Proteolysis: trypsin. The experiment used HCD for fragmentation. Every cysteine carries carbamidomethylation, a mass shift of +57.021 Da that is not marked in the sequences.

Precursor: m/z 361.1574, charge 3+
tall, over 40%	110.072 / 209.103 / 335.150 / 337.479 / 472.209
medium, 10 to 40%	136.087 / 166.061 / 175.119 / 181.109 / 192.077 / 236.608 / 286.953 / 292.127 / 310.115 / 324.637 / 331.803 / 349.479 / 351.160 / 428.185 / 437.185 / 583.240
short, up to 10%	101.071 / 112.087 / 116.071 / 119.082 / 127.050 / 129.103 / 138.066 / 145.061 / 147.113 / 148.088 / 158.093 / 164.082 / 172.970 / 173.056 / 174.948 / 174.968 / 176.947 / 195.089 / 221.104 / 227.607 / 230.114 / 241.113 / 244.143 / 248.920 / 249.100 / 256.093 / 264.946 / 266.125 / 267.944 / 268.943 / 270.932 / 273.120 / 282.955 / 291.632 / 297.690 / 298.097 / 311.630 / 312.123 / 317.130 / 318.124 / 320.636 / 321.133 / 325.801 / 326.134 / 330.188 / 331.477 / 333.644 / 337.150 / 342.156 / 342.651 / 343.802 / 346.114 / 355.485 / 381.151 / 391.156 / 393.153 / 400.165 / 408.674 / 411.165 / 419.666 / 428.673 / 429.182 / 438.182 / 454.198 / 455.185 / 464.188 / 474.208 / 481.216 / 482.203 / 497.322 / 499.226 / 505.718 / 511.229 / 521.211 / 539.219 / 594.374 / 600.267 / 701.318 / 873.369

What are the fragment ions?
y1 175.12 | y2 335.15 | y3 472.21 | y3(2+) 236.61 | y4 600.27 | y5 701.32 | y5(2+) 351.16 | y6(2+) 408.67 | y7 873.37 | y7(2+) 437.19 | y8(2+) 505.72 | y8(3+) 337.48 | b2 209.10 | b3 266.13 | b4 381.15 | b5 482.20 | y1-NH3 158.09 | y2-NH3 318.12 | y3-H2O 454.20 | y3-NH3 455.19 | y4-NH3 583.24 | y4-NH3(2+) 292.13 | y5-H2O(2+) 342.16 | y5-NH3(2+) 342.65 | y6-NH3(2+) 400.17 | y7-NH3(2+) 428.67 | b5-H2O 464.19 | a2 181.11 | prec-NH3(3+) 355.49 | GD-CO internal 145.06 | GD internal 173.06 | HG internal 195.09 | TQ internal 230.11 | HC internal 298.10 | HGD internal 310.12 | HGDT internal 411.17 | imm(Q) 101.07 | imm(H) 110.07 | imm(R-NH3) 112.09

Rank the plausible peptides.
AHGDTQHCR - 99%